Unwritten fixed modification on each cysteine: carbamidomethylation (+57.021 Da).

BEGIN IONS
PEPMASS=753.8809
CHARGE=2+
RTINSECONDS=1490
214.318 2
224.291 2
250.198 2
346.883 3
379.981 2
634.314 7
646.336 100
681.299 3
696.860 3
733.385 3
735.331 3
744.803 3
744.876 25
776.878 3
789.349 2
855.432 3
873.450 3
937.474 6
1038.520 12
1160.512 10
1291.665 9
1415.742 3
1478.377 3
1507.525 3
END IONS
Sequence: NTPGVTGFVGSAGAGSK
Certainty: probable
Modifications: none
Formula: C64H103N19O23
Theoretical neutral mass: 1505.7474 Da
Error: -0.1 ppm
Cleavages seen: 6 of 16
Source protein: Transcription termination/antitermination protein NusG (nusG, P0A095)
Observed mass: 1505.747 Da
Order not shown by the fragments: P3-V5, G7-F8, G10-K17
Fragment ions: 646.34 (y_15++); 744.88 (precursor-H2O++); 1038.52 (y_12); 1291.67 (y_15); 634.31 (y_8); 937.47 (y_11); 696.86 (y_16++); 873.45 (b_9); 733.39 (y_9); 855.43 (b_9-H2O)

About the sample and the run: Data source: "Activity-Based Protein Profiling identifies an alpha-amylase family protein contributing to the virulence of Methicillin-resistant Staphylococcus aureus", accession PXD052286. Sample origin: Staphylococcus aureus. Activity-based protein profiling was used to find active retaining glycosidases in methicillin-resistant Staphylococcus aureus as possible drug targets. Live USA300 JE2 cells were labelled with a cocktail of three biotinylated glycosidase probes or with DMSO vehicle, in three biological replicates, and the probe-bound proteins were enriched on streptavidin and identified by LC-MS/MS. Candidate enzymes were then tested by CRISPRi silencing for growth, biofilm formation and virulence. Sample conditions: strain: USA300 JE2; material: cells; medium: tryptic soy agar with 100 mM MgCl2; time: 24 h growth; extract: streptavidin enrichment of probe-labelled proteins. Digest: trypsin. These are CID spectra acquired on LTQ Orbitrap.